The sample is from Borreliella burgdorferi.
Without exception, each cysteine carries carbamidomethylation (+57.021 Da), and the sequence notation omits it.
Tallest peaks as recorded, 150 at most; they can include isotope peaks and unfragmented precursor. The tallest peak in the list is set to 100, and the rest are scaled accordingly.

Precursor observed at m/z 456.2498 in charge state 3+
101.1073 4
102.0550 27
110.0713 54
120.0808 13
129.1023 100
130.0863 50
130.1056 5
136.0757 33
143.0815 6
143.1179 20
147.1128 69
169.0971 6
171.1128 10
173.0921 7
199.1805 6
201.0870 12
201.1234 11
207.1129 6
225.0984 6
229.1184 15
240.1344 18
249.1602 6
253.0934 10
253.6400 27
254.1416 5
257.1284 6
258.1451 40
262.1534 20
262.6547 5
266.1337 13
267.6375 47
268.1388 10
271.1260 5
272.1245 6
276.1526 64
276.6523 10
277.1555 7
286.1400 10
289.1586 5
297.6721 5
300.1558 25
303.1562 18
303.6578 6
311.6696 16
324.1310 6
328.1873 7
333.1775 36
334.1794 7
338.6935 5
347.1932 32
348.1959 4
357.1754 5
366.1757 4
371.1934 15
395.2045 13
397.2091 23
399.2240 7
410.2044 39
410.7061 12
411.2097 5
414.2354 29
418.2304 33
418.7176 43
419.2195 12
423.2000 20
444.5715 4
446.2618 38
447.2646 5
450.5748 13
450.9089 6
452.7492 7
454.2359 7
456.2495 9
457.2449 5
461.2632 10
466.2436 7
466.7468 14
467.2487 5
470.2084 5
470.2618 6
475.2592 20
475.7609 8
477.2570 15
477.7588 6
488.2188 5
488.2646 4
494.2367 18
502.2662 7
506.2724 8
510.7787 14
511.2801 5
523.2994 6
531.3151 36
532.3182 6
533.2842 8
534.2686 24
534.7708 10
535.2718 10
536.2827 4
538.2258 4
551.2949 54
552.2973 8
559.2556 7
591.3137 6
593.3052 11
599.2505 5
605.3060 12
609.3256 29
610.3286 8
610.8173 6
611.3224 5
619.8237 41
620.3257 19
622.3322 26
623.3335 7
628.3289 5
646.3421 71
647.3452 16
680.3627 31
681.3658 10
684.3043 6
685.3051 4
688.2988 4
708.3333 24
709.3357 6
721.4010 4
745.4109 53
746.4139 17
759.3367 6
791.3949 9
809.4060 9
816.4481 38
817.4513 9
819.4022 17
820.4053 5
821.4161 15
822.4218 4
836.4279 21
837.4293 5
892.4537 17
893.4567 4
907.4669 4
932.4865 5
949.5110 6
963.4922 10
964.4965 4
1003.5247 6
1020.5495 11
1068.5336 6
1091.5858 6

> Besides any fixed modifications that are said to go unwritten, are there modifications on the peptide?
Yes - deamidation on N8.

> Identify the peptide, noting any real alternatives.
KGIDHAVN[Deamidated]LAAEK
Confidence: 0.99

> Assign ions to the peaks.
y1-H2O 129.1023; y6 646.3421; y1 147.1128; y2 276.1526; b5 551.2949; Imm-H 110.0713; y7 745.4109; y1-NH3 130.0863; b5-NH3++ 267.6375; b8++ 418.7176; y12++ 619.8237; y2-H2O 258.1451; b8-NH3++ 410.2044; y8 816.4481; y5 531.3151; y4 418.2304; y3 347.1932; b4 414.2354; Imm-E 102.0550; b6 622.3322; internal N[Deamidated]LA 300.1558; b5-NH3 534.2686; b4-NH3 397.2091; b8 836.4279; internal GI-CO 143.1179; b9++ 475.2592; internal GIDH 423.2000; y12++ iso1 620.3257; b6-NH3++ 303.1562; y7 iso1 746.4139; b8-NH3 819.4022; b6++ 311.6696; y6 iso1 647.3452; y9++ 477.2570; internal N[Deamidated]LAA 371.1934; internal ID 229.1184; b9-NH3++ 466.7468; b10++ 510.7787; precursor-NH3+++ 450.5748; internal AE 201.0870; b8++ iso1 419.2195; b6-NH3 605.3060; b8-NH3++ iso1 410.7061; internal ID-CO 201.1234; b10 1020.5495; internal GID 286.1400; internal DH 253.0934; b5-NH3 iso1 535.2718; internal GI 171.1128; b5-NH3++ iso1 268.1388; y8 iso1 817.4513; precursor+++ 456.2495; b5 iso1 552.2973; b5-H2O 533.2842; b9++ iso1 475.7609; b10-NH3++ 502.2662; internal VN[Deamidated]L 328.1873; internal AE-CO 173.0921; b6 iso1 623.3335; y2 iso1 277.1555; internal AVN[Deamidated]L 399.2240; b2-NH3 169.0971; b9 949.5110; b12++ 610.8173; y9++ iso1 477.7588; a5 523.2994; b11 1091.5858; b6-NH3++ iso1 303.6578; internal AA 143.0815; y5 iso1 532.3182; precursor-NH3+++ iso1 450.9089; internal AAE 272.1245; b10-NH3 1003.5247; internal DHA 324.1310; internal DH-CO 225.0984; y10 1068.5336; y11++ 591.3137; y1-H2O iso1 130.1056; b9-NH3++ iso1 467.2487; b8-NH3 iso1 820.4053; b10++ iso1 511.2801; b12++ iso1 611.3224; b8 iso1 837.4293; b9-NH3 932.4865; y6-H2O 628.3289; b8-NH3++ iso2 411.2097; y3 iso1 348.1959; b7 721.4010; internal IDH 366.1757; b5-NH3 iso2 536.2827; a1 101.1073

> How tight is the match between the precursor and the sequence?
Referenced to the computed m/z of 456.2490, the error is +1.7 ppm.

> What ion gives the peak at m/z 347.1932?
m/z 347.1932, ion y3, the last 3 residues (AEK), charge 1+.